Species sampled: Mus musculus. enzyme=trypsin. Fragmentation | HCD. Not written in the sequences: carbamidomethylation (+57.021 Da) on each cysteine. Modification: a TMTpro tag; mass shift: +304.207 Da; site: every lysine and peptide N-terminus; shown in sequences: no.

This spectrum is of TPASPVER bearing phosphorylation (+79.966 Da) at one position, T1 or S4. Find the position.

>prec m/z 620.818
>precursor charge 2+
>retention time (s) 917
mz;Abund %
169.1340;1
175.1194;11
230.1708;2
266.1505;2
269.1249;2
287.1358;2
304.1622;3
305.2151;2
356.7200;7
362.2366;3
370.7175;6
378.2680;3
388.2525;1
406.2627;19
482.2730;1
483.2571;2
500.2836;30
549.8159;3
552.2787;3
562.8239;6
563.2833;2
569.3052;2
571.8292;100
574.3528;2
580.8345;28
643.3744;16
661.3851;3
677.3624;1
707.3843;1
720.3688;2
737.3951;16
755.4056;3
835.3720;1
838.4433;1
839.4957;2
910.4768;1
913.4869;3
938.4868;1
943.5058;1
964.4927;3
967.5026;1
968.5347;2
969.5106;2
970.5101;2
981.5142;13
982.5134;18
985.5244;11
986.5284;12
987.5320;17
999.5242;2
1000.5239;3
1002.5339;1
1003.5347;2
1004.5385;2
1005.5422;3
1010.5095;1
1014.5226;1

Modification at S4 explains b1 at 406.2627, b3 at 574.3528 and y7 at 835.3720; modification at T1 does not. The site is S4, that is, TPAS(+79.97)PVER.

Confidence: 99%
Fragment ions: 175.1194 is y1; 287.1358 is y2-NH3; 304.1622 is y2; 305.2151 is intact tag; 378.2680 is a1; 406.2627 is b1; 482.2730 is y4-H2O; 483.2571 is y4-NH3; 500.2836 is y4; 569.3052 is y5-H3PO4; 571.8292 is precursor-H3PO4++; 574.3528 is b3; 643.3744 is b4-H3PO4; 737.3951 is y7-H3PO4; 835.3720 is y7; 839.4957 is b6-H3PO4; 968.5347 is b7-H3PO4